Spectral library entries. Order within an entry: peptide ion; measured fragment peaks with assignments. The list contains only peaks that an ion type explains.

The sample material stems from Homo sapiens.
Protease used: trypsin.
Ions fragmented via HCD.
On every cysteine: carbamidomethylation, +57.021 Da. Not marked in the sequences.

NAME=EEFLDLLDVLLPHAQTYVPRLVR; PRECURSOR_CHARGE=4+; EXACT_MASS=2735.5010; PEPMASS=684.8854
       MZ  I(rel) %       Ion
-----------------------------
 110.0722         7    imm(H)
 120.0816        40    imm(F)
 175.1196         5        y1
 185.1654         1 int VL-28
 187.1086         6 int DV-28
 199.1815         5 int LL-28
 201.1241        15 int LD-28
 207.1244         3 int PH-28
 213.1601         3    int VL
 215.1040         9    int DV
 227.1763         1    int LL
 229.1193        19    int LD
 231.0983        18        a2
 233.1663        11 int FL-28
 235.1198        14    int PH
 241.0828        11     b2-18
 259.0934        23        b2
 261.1609         5    int FL
 306.1574         1   int PHA
 328.1880        21   int LDV
 342.2036        15   int LDL
 376.1888        17   int FLD
 388.1521        13     b3-18
 406.1619         8        b3
 441.2725        12  int LLDV
 447.2591         6    y11^3+
 455.2878         1  int LDLL
 457.2316         9  int DLLD
 479.6117        12    y12^3+
 479.9449        13 y12^3+ iso1
 489.2702         2  int FLDL
 501.2348         3     b4-18
 554.9998         2    y14^3+
 566.3366         4     y9^2+
 588.0308         1    y15^3+
 601.8570         9    y10^2+
 616.2645         8     b5-18
 623.4005         3     y5-17
 626.3653         4    y16^3+
 640.4296         3        y5
 664.0612         3    y17^3+
 664.3972         6 y17^3+ iso1
 670.3861        14    y11^2+
 709.9050         3 y12-18^2+
 710.3976         6 y12-17^2+
 718.9127       100    y12^2+
 722.4674         1     y6-17
 729.3466         2     b6-18
 775.4557        29    y13^2+
 831.9973        30    y14^2+
 881.5314        14    y15^2+
 930.5425         1 y16-17^2+
 939.0460        29    y16^2+
 995.5919        10    y17^2+
1052.1199         1    y18^2+
1109.6414         4    y19^2+
1114.6456         2     y9-17
1131.6639         1        y9
1166.1976         1    y20^2+
1185.6844         3    y10-17
1202.6959         3       y10
1419.7799         1    y12-17
1436.8213         2       y12
//
Probability correct: 99%

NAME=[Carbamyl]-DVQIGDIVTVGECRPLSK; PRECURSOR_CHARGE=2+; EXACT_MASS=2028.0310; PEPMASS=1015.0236
       MZ  I(rel) %       Ion
-----------------------------
 129.1022         2     y1-18
 159.0405         3        b1
 201.1237         3    int VT
 214.1552         7 int QI-28
 228.1344        47    int VQ
 230.1136        10        a2
 234.1450         6        y2
 242.1503         5    int QI
 258.1086        77        b2
 286.1401        12   int IGD
 299.1715         3   int QIG
 341.2186         4   int VQI
 368.1566        10     b3-18
 369.1409        10     b3-17
 385.2085         6  int GDIV
 386.1673        90        b3
 399.2242         4  int IGDI
 414.1984        16  int QIGD
 444.2818        11        y4
 471.2569         2        a4
 481.2425         2     b4-18
 482.2284         3     b4-17
 499.2513        41        b4
 503.2044         3  int GECR
 556.2729         7        b5
 573.7993         4    y10^2+
 600.3818         3        y5
 623.3348         2    y11^2+
 653.2903         2     b6-18
 654.2740         3     b6-17
 671.3002        12        b6
 679.8752         2    y12^2+
 760.4138        21        y6
 765.9029         3    y14^2+
 784.3812         4        b7
 822.4440         4    y15^2+
 877.4684         4 y16-18^2+
 877.9649         4 y16-17^2+
 886.4730         2    y16^2+
 889.4562         6        y7
 929.4540         5     y8-17
 936.0007         2    y17^2+
 946.4777        62        y8
1045.5461        24        y9
1128.5833         3    y10-18
1129.5740         4    y10-17
1146.5941        70       y10
1227.6498         2    y11-18
1228.6403         3    y11-17
1245.6621        60       y11
1358.7467        29       y12
1473.7721        17       y13
1512.7930         4    y14-18
1513.7764         7    y14-17
1530.7957       100       y14
1643.8789        33       y15
1754.9229         3    y16-17
1771.9355         3       y16
//
Probability correct: 99%

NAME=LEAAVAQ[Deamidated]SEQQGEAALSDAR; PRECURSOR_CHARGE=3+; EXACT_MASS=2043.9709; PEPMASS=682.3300
       MZ  I(rel) %       Ion
-----------------------------
 143.1176        11 int AV-28
 157.1331         6 int AL-28
 159.0765         8 int GE-28
 171.1126        10    int AV
 173.0917        10 int EA-28
 173.1282        31 int LS-28
 175.1187        15        y1
 185.1280        13    int AL
 187.0709        28    int GE
 199.0708        36 int Q[Deamidated]S-18
 201.0867        15    int EA
 201.1228        11    int LS
 215.1389        45        a2
 216.0983         9  y4-17^2+
 217.0806        16 int Q[Deamidated]S
 225.1212         7     b2-18
 240.0970        14 int EQ-18
 242.1485        29   int AAV
 243.1334        50        b2
 246.1553        92        y2
 257.1238         9    int QQ
 258.1072        11    int EQ
 314.1711        38        b3
 385.2075        35        b4
 448.2183        66        y4
 484.2775        14        b5
 500.2464        11 y10-18^2+
 555.3140         9        b6
 561.3013        75        y5
 564.7666        12 y11-17^2+
 632.3356        73        y6
 666.3560        10     b7-18
 684.3530        30        b7
 703.3735        89        y7
 771.3847        13        b8
 832.4164        30        y8
 889.4340       100        y9
1000.4597        12    y10-17
1017.4996        30       y10
1145.5718        12       y11
//
Probability correct: 98%